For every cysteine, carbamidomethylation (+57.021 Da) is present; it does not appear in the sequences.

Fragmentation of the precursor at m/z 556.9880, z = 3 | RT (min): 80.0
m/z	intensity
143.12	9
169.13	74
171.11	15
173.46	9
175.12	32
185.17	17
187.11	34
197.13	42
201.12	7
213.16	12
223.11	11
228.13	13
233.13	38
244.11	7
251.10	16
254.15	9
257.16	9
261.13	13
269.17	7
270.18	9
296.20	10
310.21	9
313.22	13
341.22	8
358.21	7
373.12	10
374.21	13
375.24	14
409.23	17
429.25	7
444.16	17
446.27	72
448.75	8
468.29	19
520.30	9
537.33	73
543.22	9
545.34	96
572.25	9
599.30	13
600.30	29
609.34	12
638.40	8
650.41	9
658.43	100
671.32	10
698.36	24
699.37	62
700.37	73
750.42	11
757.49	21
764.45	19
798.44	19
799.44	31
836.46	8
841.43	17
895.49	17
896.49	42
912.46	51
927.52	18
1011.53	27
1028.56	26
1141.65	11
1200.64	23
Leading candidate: LGGLKPDCAVIVATVR
Reliability: 50%
Also possible: LGGIKPDCAVIVATVR 50%
The I/L forms fit the peaks equally well.
Annotation (top candidate): 175.12 is y1 | 375.24 is y3 | 446.27 is y4 | 545.34 is y5 | 658.43 is y6 | 757.49 is y7 | 1200.64 is y11 | 171.11 is b2 | 228.13 is b3 | 341.22 is b4 | 841.43 is b8 | 912.46 is b9 | 1011.53 is b10 | 257.16 is y2-17 | 358.21 is y3-17 | 429.25 is y4-17 | 143.12 is a2 | 313.22 is a4 | 373.12 is internal-PDC | 444.16 is internal-PDCA | 543.22 is internal-PDCAV
Further peaks fit a co-eluting peptide: M[Oxidation]LIGVLTYNIPHRK (3+), giving 261.13 is b2 | 374.21 is b3 | 537.33 is y4 | 650.41 is y5 | 764.45 is y6 | 927.52 is y7 | 1028.56 is y8 | 1141.65 is y9

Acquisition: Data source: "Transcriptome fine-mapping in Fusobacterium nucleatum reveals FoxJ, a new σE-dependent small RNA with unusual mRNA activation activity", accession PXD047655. Source species: Fusobacterium nucleatum subsp. nucleatum ATCC 23726. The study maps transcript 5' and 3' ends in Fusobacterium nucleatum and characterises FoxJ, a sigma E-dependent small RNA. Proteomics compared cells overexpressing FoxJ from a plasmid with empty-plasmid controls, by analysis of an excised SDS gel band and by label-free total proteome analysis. Sample conditions: strain: ATCC 23726; material: cells; genome: NZ_CP028109.1. Cleavage enzyme: trypsin. Fragment spectra were generated by HCD and measured on Orbitrap Fusion.